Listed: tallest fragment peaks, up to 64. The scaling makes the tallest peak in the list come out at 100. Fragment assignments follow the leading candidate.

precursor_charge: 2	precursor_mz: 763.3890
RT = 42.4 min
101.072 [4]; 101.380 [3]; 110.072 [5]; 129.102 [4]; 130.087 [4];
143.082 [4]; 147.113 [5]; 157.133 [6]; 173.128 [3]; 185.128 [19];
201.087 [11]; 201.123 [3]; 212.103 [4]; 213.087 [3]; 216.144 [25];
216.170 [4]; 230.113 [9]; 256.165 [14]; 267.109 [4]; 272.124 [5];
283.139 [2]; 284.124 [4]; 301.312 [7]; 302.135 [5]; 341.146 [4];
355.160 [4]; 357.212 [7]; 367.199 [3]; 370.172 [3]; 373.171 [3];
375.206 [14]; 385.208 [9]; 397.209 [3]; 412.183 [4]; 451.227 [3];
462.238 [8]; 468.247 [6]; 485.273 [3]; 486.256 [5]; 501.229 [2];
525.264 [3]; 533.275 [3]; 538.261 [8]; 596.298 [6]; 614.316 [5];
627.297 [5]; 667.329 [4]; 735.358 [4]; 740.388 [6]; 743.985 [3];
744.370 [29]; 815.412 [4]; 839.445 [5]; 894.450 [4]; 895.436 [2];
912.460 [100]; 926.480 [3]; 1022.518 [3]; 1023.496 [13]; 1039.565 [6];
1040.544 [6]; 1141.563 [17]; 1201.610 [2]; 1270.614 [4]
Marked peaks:
mz,ion
147.113,y1
375.206,y3
462.238,y4
533.275,y5
744.370,y7
815.412,y8
912.460,y9
1141.563,y11
1270.614,y12
185.128,b2
256.165,b3
385.208,b4
486.256,b5
614.316,b6
129.102,y1-H2O
130.087,y1-NH3
894.450,y9-H2O
895.436,y9-NH3
1022.518,y10-H2O
1023.496,y10-NH3
627.297,y12-NH3²⁺
367.199,b4-H2O
468.247,b5-H2O
596.298,b6-H2O
157.133,a2
357.212,a4
143.082,internal-AA
201.087,internal-AE
212.103,internal-PN
230.113,internal-TQ
272.124,internal-AAE
283.139,internal-APN
284.124,internal-AET-H2O
302.135,internal-AET
370.172,internal-PNAS
373.171,internal-AAET
451.227,internal-PAPNA
538.261,internal-PAPNAS
101.072,Imm-Q
Call: LAAETQPAPNASPMK - 99%
Modifications: none
Molecular formula: C65H108N18O22S
Precursor mass error: +1.8 ppm
Intensity explained: 75%
Bonds covered: 11 of 14
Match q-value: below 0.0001
Source protein: Voltage-dependent N-type calcium channel subunit alpha-1B (Cacna1b, O55017)
Residues: 1996-2010
Stretches of unproven order: L1-A2, P9-N10, P13-M14

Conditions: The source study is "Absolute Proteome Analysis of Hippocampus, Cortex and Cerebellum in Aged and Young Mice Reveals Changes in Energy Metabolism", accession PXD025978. The sample is from Mus musculus. Cleavage enzyme: trypsin. Fragmentation by HCD; spectra measured on Q Exactive HF.